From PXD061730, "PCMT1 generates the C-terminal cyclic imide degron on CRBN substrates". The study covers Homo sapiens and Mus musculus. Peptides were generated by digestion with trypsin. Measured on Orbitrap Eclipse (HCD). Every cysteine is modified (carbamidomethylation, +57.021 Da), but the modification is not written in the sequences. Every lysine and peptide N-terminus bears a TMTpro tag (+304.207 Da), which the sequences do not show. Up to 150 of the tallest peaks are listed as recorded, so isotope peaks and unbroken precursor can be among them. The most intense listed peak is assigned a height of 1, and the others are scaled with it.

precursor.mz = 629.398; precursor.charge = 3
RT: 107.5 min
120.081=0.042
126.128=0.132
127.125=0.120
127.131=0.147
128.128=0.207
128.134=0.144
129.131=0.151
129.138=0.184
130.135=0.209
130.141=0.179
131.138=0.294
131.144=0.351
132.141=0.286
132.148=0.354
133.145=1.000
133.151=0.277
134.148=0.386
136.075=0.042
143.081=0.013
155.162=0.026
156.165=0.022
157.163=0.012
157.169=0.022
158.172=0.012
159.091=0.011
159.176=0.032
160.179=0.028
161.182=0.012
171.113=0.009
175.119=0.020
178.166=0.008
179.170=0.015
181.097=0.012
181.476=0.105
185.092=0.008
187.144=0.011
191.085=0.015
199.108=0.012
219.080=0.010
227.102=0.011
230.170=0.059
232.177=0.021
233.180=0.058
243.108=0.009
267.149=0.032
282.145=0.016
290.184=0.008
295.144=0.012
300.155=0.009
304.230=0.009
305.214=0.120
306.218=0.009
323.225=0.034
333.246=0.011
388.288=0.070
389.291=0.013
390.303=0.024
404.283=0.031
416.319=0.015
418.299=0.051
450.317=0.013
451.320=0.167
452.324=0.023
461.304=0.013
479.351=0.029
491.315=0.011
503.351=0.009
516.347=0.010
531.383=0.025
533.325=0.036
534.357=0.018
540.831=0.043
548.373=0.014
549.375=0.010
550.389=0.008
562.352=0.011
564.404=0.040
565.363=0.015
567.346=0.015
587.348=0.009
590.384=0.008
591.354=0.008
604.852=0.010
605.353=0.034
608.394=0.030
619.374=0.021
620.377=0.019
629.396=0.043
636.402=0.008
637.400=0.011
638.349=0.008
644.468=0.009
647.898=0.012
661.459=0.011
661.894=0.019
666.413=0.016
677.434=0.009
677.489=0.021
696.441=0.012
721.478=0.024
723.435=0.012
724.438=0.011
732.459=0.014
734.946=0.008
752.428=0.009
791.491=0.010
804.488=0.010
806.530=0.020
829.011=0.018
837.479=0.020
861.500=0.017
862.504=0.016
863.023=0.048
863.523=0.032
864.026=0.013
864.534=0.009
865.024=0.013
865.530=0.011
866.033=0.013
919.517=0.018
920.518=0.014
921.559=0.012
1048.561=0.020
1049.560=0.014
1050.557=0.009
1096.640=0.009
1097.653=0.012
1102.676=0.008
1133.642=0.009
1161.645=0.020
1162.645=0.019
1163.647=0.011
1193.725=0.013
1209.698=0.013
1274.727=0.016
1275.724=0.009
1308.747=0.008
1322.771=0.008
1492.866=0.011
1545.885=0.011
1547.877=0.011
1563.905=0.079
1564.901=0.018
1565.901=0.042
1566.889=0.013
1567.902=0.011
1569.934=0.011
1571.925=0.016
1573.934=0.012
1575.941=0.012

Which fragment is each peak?
451.320 y1+ +K; 564.404 y2+ +I; 677.489 y3+ +I; 806.530 y4+ +E; 921.559 y5+ +D; 677.434 y6++ +K; 734.946 y7++ +D; 418.299 b1+ +L; 533.325 b2+ +D; 540.831 b4++ +KD; 1209.698 b5+ +E; 605.353 b5++; 1322.771 b6+ +I; 661.894 b6++; 390.303 a1+; 629.396 prec+++; 305.214 tag ion; 126.128 reporter; 127.125 reporter; 127.131 reporter; 128.128 reporter; 128.134 reporter; 129.131 reporter; 129.138 reporter; 130.135 reporter; 130.141 reporter; 131.138 reporter; 131.144 reporter; 132.141 reporter; 132.148 reporter; 133.145 reporter; 133.151 reporter; 134.148 reporter; 306.218 tag ion 13C; 452.324 y1+ 13C

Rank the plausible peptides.
LDKDEIIK [confident, 98%]

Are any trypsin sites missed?
1; cleavage was missed after K3.

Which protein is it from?
Cytoskeleton-associated protein 5 (Ckap5, A2AGT5, Mus musculus), residues 1605 to 1612.

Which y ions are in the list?
y1, y2, y3, y4, y5, y6 and y7.

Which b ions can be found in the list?
b1, b2, b4, b5 and b6.